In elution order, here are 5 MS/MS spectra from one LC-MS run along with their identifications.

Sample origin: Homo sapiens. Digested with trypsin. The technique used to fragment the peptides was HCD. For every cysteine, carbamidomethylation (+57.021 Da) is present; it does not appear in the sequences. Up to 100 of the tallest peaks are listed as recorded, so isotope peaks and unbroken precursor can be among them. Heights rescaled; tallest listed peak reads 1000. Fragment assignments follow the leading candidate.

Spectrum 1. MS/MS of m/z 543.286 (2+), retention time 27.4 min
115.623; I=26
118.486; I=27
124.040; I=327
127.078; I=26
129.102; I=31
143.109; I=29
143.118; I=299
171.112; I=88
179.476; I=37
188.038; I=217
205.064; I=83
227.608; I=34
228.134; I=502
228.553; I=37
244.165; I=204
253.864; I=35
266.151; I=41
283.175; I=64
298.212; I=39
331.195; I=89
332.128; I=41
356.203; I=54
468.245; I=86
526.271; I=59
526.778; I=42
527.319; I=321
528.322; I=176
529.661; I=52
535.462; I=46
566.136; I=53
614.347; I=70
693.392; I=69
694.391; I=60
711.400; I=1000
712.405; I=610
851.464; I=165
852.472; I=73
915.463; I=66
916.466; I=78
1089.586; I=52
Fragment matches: y2 +PK at 244.165, y3 +S at 331.195, y5 +PV at 527.319, y6 +S at 614.347, y7 +P at 711.400, y7^2+ at 356.203, y9 +GM[Oxidation] at 915.463, b2 +AV at 171.112, b3 +G at 228.134, y1-18 at 129.102, y7-18 at 693.392, y9-64 at 851.464, a2 at 143.118, GM[Oxidation] internal at 205.064, M[Oxidation]PS internal at 332.128, PSPVS internal at 468.245, y5 isotope at 528.322, y7-18 isotope at 694.391, y7 isotope at 712.405, y9-64 isotope at 852.472
Proposed peptide: AVGM[Oxidation]PSPVSPK
Chance of being right: 0.99
Close rivals: none
Matched intensity: 76%

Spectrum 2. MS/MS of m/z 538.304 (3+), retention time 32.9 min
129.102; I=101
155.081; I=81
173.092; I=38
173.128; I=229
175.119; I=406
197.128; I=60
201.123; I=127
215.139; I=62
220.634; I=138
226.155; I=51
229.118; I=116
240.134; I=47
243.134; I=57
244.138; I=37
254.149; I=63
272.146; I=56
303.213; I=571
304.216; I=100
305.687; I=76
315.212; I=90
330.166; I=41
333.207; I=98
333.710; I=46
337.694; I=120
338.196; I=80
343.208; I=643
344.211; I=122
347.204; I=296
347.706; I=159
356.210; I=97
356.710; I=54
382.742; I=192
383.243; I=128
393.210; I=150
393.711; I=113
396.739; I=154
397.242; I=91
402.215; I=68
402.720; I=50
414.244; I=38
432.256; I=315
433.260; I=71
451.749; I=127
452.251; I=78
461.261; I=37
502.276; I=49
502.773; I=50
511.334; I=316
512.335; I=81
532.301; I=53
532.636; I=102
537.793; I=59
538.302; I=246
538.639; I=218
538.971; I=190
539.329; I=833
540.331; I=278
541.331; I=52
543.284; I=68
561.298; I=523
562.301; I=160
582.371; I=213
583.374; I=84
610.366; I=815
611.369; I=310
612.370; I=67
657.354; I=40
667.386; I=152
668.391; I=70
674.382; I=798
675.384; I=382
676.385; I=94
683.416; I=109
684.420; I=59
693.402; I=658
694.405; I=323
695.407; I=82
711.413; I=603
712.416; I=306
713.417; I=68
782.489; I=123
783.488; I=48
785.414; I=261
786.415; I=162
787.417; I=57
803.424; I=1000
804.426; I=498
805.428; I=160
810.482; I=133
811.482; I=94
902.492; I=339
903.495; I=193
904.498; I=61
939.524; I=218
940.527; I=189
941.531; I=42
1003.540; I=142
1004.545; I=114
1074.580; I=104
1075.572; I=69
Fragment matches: y1 +R at 175.119, y2 +K at 303.213, y3 +E at 432.256, y4 +E at 561.298, y5 +L at 674.382, y5^2+ at 337.694, y6 +E at 803.424, y6^2+ at 402.215, y7 +V at 902.492, y7^2+ at 451.749, y8 +T at 1003.540, y8^2+ at 502.276, y9 +A at 1074.580, b3 +RSV at 343.208, b4^2+ +P at 220.634, b6 +VA at 610.366, b6^2+ at 305.687, b7 +T at 711.413, b7^2+ at 356.210, b8 +V at 810.482, b9 +E at 939.524, y3-18 at 414.244, y4-18 at 543.284, y4-18^2+ at 272.146, y5-17 at 657.354, y6-18 at 785.414, y6-18^2+ at 393.210, b7-18 at 693.402, b7-18^2+ at 347.204, b8-18^2+ at 396.739, b9-18^2+ at 461.261, a3 at 315.212, a6 at 582.371, a7 at 683.416, a8 at 782.489, p-18^3+ at 532.301, p^3+ at 538.302, AT-18 internal at 155.081, AT internal at 173.092, TV-28 internal at 173.128, VP internal at 197.128, TV internal at 201.123, EL-28 internal at 215.139, VE internal at 229.118, EL internal at 243.134, TVE internal at 330.166, y2 isotope at 304.216, y5^2+ isotope at 338.196, b3 isotope at 344.211, b7-18^2+ isotope at 347.706, b7^2+ isotope at 356.710, y6-18^2+ isotope at 393.711, b8-18^2+ isotope at 397.242, y6^2+ isotope at 402.720, y3 isotope at 433.260, y7^2+ isotope at 452.251, p^3+ isotope at 538.639, p^3+ 2nd isotope at 538.971, y4 isotope at 562.301, a6 isotope at 583.374, b6 isotope at 611.369, b6 2nd isotope at 612.370, y5 isotope at 675.384, y5 2nd isotope at 676.385, a7 isotope at 684.420, b7-18 isotope at 694.405, b7-18 2nd isotope at 695.407, b7 isotope at 712.416, b7 2nd isotope at 713.417, a8 isotope at 783.488, y6-18 isotope at 786.415, y6-18 2nd isotope at 787.417, y6 isotope at 804.426, y6 2nd isotope at 805.428, b8 isotope at 811.482, y7 isotope at 903.495, y7 2nd isotope at 904.498, b9 isotope at 940.527, b9 2nd isotope at 941.531, y8 isotope at 1004.545
Proposed peptide: RSVPVATVELEEKR
Chance of being right: 0.99
Close rivals: none
Matched intensity: 85%

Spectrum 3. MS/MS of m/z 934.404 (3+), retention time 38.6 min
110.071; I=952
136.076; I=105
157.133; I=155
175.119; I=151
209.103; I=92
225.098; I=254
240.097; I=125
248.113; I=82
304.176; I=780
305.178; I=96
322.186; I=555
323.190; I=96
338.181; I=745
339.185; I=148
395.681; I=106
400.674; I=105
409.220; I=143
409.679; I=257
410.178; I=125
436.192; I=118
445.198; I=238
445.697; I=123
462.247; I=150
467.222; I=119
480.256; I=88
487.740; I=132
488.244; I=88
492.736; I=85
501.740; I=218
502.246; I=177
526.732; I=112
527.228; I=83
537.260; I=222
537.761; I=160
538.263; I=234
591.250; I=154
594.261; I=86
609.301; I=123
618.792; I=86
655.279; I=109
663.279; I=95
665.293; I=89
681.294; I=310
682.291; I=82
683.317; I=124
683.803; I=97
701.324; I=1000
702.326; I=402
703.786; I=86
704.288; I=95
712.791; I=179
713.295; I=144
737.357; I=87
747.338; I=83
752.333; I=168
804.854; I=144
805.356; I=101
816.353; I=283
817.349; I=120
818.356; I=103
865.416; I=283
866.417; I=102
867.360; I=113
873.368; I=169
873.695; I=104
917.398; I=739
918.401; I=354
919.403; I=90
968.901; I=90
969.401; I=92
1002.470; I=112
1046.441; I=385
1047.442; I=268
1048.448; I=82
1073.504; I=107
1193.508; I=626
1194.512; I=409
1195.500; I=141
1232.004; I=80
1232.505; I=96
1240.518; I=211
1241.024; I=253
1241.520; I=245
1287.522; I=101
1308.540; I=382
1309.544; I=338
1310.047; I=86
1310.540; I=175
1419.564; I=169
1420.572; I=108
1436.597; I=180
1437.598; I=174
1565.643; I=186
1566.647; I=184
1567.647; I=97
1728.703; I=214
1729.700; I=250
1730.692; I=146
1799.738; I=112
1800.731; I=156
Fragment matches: y1 +R at 175.119, y2 +Y at 338.181, y3 +E at 467.222, y4 +A at 538.263, y5 +Y at 701.324, y6 +D at 816.353, y7 +T at 917.398, y8 +E at 1046.441, y9 +F at 1193.508, y10 +D at 1308.540, y11 +Q at 1436.597, y12 +E at 1565.643, y13 +Y at 1728.703, y14 +A at 1799.738, y15^2+ +H at 968.901, y20^2+ at 1240.518, b3 +AIH at 322.186, b4 +S at 409.220, b5 +A at 480.256, b6 +E at 609.301, b7 +Q at 737.357, b8 +Q at 865.416, b9 +H at 1002.470, b9^2+ at 501.740, b10 +A at 1073.504, b10^2+ at 537.260, b11^2+ +Y at 618.792, b12^2+ +E at 683.317, b13^2+ +Q at 747.338, b14^2+ +D at 804.854, y11-17 at 1419.564, y20-17^2+ at 1232.004, b3-18 at 304.176, b5-18 at 462.247, b9-18^2+ at 492.736, a2 at 157.133, HA internal at 209.103, HS internal at 225.098, Imm-H at 110.071, Imm-Y at 136.076, b3-18 isotope at 305.178, b3 isotope at 323.190, y2 isotope at 339.185, b9^2+ isotope at 502.246, b10^2+ isotope at 537.761, y5 isotope at 702.326, b14^2+ isotope at 805.356, y6 isotope at 817.349, y6 2nd isotope at 818.356, b8 isotope at 866.417, y7 isotope at 918.401, y7 2nd isotope at 919.403, y15^2+ isotope at 969.401, y8 isotope at 1047.442, y8 2nd isotope at 1048.448, y9 isotope at 1194.512, y20-17^2+ isotope at 1232.505, y20^2+ isotope at 1241.024, y20^2+ 2nd isotope at 1241.520, y10 isotope at 1309.544, y10 2nd isotope at 1310.540, y11-17 isotope at 1420.572, y11 isotope at 1437.598, y12 isotope at 1566.647, y12 2nd isotope at 1567.647, y13 isotope at 1729.700, y13 2nd isotope at 1730.692, y14 isotope at 1800.731
Proposed peptide: AIHSAEQQHAYEQDFETDYAEYR
Chance of being right: 0.99
Close rivals: none
Matched intensity: 79%

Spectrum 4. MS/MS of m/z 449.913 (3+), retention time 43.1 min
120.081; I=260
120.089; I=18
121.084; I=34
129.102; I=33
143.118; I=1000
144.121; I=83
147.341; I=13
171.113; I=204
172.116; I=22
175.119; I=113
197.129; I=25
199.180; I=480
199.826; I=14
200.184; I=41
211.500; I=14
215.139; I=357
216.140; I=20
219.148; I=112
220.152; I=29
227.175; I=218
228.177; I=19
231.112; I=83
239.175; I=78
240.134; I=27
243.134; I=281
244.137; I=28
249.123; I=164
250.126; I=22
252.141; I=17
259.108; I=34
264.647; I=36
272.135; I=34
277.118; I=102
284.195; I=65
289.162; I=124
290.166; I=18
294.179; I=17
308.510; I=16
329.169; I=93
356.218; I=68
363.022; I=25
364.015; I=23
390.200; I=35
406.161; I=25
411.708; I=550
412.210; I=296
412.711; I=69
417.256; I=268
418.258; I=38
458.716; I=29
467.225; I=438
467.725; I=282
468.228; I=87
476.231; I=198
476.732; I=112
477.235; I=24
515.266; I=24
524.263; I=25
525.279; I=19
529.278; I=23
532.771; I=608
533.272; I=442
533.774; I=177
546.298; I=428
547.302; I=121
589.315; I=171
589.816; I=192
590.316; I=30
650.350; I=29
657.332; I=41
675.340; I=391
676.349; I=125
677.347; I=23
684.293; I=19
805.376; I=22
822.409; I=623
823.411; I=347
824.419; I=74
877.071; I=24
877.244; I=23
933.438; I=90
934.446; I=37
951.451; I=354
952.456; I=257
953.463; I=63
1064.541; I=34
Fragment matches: y1 +R at 175.119, y2 +N at 289.162, y3 +K at 417.256, y4 +E at 546.298, y5 +E at 675.340, y6 +F at 822.409, y6^2+ at 411.708, y7 +E at 951.451, y7^2+ at 476.231, y8 +L at 1064.541, y8^2+ at 532.771, y9^2+ +I at 589.315, b2 +GL at 171.113, b3 +I at 284.195, y2-17 at 272.135, y4-17 at 529.278, y4-18^2+ at 264.647, y5-18 at 657.332, y5-18^2+ at 329.169, y6-17 at 805.376, y7-18 at 933.438, y7-18^2+ at 467.225, y8-17^2+ at 524.263, a2 at 143.118, LI-28 internal at 199.180, LE-28 internal at 215.139, LI internal at 227.175, LE internal at 243.134, EF-28 internal at 249.123, EF-18 internal at 259.108, EF internal at 277.118, ILE internal at 356.218, LEF internal at 390.200, EFE internal at 406.161, Imm-F at 120.081, Imm-F isotope at 121.084, a2 isotope at 144.121, b2 isotope at 172.116, LI-28 internal isotope at 200.184, LE-28 internal isotope at 216.140, LI internal isotope at 228.177, LE internal isotope at 244.137, EF-28 internal isotope at 250.126, y2 isotope at 290.166, y6^2+ isotope at 412.210, y6^2+ 2nd isotope at 412.711, y3 isotope at 418.258, y7-18^2+ isotope at 467.725, y7-18^2+ 2nd isotope at 468.228, y7^2+ isotope at 476.732, y7^2+ 2nd isotope at 477.235, y8^2+ isotope at 533.272, y8^2+ 2nd isotope at 533.774, y4 isotope at 547.302, y9^2+ isotope at 589.816, y9^2+ 2nd isotope at 590.316, y5 isotope at 676.349, y5 2nd isotope at 677.347, y6 isotope at 823.411, y6 2nd isotope at 824.419, y7-18 isotope at 934.446, y7 isotope at 952.456, y7 2nd isotope at 953.463
Proposed peptide: GLILEFEEKNR
Chance of being right: 0.99
Close rivals: none
Matched intensity: 94%

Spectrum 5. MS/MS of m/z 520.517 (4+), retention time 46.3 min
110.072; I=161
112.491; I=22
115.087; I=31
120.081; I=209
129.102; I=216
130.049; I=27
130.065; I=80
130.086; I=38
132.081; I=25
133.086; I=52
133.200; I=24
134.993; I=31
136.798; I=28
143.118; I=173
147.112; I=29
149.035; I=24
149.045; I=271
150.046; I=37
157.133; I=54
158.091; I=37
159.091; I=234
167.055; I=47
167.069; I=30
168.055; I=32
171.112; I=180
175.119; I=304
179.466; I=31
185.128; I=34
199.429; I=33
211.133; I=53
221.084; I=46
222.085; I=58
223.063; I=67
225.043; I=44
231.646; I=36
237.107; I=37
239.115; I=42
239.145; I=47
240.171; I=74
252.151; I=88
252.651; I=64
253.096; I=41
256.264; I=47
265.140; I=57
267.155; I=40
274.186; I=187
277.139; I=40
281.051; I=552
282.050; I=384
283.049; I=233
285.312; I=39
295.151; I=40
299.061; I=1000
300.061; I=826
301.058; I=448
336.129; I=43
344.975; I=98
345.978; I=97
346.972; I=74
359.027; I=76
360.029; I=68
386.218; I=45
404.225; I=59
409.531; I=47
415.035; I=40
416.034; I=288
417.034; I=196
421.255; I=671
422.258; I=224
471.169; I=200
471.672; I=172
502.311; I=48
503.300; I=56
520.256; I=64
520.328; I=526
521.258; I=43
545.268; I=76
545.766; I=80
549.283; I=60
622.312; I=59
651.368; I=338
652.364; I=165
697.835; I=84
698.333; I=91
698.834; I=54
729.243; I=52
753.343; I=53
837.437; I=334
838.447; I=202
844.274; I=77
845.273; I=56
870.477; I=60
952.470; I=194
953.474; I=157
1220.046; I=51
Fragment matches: y1 +R at 175.119, y2 +V at 274.186, y3 +F at 421.255, y3^2+ at 211.133, y5 +MV at 651.368, y6 +W at 837.437, y7 +D at 952.470, y8^2+ +H at 545.268, y11^2+ +GFT at 697.835, b2^2+ +KK at 129.102, y1-17 at 158.091, y3-17 at 404.225, y4-18 at 502.311, y4-17 at 503.300, y4-17^2+ at 252.151, y12-18^2+ at 753.343, b2-17 at 240.171, Imm-H at 110.072, Imm-F at 120.081, Imm-W at 159.091, y3 isotope at 422.258, y8^2+ isotope at 545.766, y11^2+ isotope at 698.333, y11^2+ 2nd isotope at 698.834, y6 isotope at 838.447, y7 isotope at 953.474
Proposed peptide: KKPTTEGFTHDWMVFVR
Chance of being right: 0.99
Close rivals: none
Matched intensity: 34%